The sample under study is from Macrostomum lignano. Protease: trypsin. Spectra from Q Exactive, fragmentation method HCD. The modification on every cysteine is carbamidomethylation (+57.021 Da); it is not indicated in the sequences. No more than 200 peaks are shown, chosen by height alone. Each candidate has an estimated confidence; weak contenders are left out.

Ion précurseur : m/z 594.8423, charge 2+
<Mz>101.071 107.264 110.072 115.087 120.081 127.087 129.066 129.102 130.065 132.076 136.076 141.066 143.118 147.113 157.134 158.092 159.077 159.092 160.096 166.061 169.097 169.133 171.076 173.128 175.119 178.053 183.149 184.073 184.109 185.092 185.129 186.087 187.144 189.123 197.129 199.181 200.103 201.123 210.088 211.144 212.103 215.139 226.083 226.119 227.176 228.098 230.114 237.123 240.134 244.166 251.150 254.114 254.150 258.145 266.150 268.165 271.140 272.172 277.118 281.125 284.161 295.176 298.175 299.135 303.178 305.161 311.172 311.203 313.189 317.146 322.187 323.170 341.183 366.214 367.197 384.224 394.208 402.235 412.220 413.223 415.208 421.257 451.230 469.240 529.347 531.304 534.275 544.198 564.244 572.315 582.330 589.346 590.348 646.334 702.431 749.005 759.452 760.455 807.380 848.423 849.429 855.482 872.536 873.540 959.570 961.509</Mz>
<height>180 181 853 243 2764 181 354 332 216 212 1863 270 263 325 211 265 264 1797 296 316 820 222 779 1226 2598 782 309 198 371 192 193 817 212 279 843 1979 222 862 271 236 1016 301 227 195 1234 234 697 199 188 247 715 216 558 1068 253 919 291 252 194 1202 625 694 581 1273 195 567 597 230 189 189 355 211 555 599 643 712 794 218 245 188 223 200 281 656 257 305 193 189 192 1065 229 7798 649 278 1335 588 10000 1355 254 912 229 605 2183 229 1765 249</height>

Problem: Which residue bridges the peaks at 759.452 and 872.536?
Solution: Here the gap is 113.084, a match for leucine or isoleucine (L/I) with its residue mass of 113.084.

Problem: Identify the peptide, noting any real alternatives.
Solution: AGTSLGLPAVFR
Estimated confidence: 0.99

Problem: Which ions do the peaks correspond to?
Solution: 759.452 [y7] | 589.346 [y5] | 120.081 [immonium F] | 175.119 [y1] | 872.536 [y8] | 959.570 [y9] | 760.455 [y7 13C] | 702.431 [y6] | 299.135 [b4-H2O] | 173.128 [internal-SL-CO] | 258.145 [internal-SLG] | 572.315 [y5-NH3] | 212.103 [b3-H2O] | 268.165 [internal-GLP] | 201.123 [internal-SL] | 169.097 [internal-PA] | 230.114 [b3] | 469.240 [b6-H2O] | 590.348 [y5 13C] | 305.161 [y2-NH3] | 322.187 [y2] | 129.066 [b2] | 183.149 [internal-LP-CO] | 141.066 [internal-GT-H2O] | 158.092 [y1-NH3] | 159.077 [internal-GT] | 412.220 [b5-H2O] | 211.144 [internal-LP] | 582.330 [b7-H2O] | 873.540 [y8 13C] | 421.257 [y3] | 317.146 [b4] | 240.134 [internal-SLG-H2O] | 101.071 [a2]